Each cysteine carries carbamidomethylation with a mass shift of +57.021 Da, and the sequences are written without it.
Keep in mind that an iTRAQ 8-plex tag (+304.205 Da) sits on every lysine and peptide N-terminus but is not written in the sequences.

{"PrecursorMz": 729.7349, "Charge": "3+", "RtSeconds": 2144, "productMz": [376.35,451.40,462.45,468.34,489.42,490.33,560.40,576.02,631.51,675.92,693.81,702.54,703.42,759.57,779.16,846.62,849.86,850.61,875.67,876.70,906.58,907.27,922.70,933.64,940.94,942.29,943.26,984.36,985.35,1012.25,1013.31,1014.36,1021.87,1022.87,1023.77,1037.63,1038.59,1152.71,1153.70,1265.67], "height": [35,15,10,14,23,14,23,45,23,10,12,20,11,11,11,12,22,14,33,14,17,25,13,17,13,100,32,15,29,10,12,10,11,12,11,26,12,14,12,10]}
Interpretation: ALAAAGYDVEKNNSR
Confidence: very strong
PTMs: only the fixed ones; Monoisotopic mass: 2186.1905 Da; Mass error: -3.5 ppm
Explained peaks: 376.35 b1 or y3; 489.42 b2; 490.33 y4; 576.02 y7^2; 631.51 b4; 702.54 b5; 703.42 b5 isotope; 759.57 b6; 779.16 y11^2; 849.86 b11^2 or y13^2; 906.58 y14^2 or b12^2; 922.70 y5 or b7; 1037.63 b8; 1038.59 b8 isotope; 1265.67 y8 or b10

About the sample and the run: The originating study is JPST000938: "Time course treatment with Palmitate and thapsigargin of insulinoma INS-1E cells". Species: Rattus rattus. Sample details: material: INS-1E insulinoma cells; strain: INS-1E. Protease for the digest: trypsin. MS/MS on LTQ Orbitrap Velos, fragmentation by CID. The fragment scans are low resolution (about ±0.5 m/z).